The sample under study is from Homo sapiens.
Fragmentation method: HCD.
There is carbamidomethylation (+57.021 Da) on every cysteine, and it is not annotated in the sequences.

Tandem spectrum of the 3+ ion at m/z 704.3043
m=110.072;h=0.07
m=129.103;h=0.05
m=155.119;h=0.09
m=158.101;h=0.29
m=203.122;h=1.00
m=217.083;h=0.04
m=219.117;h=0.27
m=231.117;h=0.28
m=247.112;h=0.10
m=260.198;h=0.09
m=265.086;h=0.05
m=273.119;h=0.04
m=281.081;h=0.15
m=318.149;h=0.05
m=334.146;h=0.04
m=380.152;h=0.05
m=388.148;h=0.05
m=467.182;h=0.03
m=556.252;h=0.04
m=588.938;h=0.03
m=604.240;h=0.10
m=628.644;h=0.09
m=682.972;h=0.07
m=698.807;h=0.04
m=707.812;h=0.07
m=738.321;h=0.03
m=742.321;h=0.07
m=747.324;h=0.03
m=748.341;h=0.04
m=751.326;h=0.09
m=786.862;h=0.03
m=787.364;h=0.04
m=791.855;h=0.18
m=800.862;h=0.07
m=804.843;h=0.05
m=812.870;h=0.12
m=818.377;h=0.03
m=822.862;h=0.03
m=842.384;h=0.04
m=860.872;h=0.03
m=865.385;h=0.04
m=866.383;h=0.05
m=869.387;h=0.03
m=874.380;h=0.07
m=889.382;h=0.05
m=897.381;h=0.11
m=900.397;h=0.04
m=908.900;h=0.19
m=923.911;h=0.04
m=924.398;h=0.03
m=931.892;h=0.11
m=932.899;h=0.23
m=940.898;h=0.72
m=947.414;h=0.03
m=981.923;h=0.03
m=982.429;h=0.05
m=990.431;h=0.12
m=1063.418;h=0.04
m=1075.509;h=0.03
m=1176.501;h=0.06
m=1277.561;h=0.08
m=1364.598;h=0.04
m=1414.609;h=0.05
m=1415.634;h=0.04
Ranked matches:
1) MVSGQDESSDKEITHSVM[Oxidation]D, 0.99
Modifications: oxidation on M18
Formula: C83H135N23O37S2
Theoretical neutral mass: 2109.8831 Da
Mass error: +3.8 ppm
Intensity explained: 64%
Cleavages seen: 14 of 18
Protein match: Protein DDI1 homolog 1 (DDI1, Q8WTU0)
Species: Homo sapiens
Fragment ions:
* 203.122 = a(2)
* 940.898 = y(17)++
* 231.117 = b(2)
* 219.117 = VM[Oxidation]-CO internal
* 908.900 = y(17)-CH4SO++
* 281.081 = y(2)
* 990.431 = y(18)++
* 897.381 = y(16)++
* 931.892 = y(17)-H2O++
* 247.112 = VM[Oxidation] internal
* 604.240 = y(5)
* 1277.561 = y(11)
* 110.072 = imm(H)
* 682.972 = precursor-CH4SO+++
* 380.152 = y(3)
* 388.148 = SGQD internal
* 982.429 = y(18)-NH3++ 13C
* 318.149 = b(3)
* 866.383 = b(16)++
* 804.843 = y(14)++
* 865.385 = y(16)-CH4SO++
* 334.146 = SVM[Oxidation] internal
* 217.083 = y(2)-CH4SO
* 1364.598 = y(12)
* 273.119 = SGQ internal
* 947.414 = y(8)
* 1075.509 = y(9)
* 818.377 = y(7)
* 467.182 = y(4)
* 981.923 = y(18)-NH3++
* 747.324 = y(13)++
* 822.862 = b(15)++
* 738.321 = y(13)-H2O++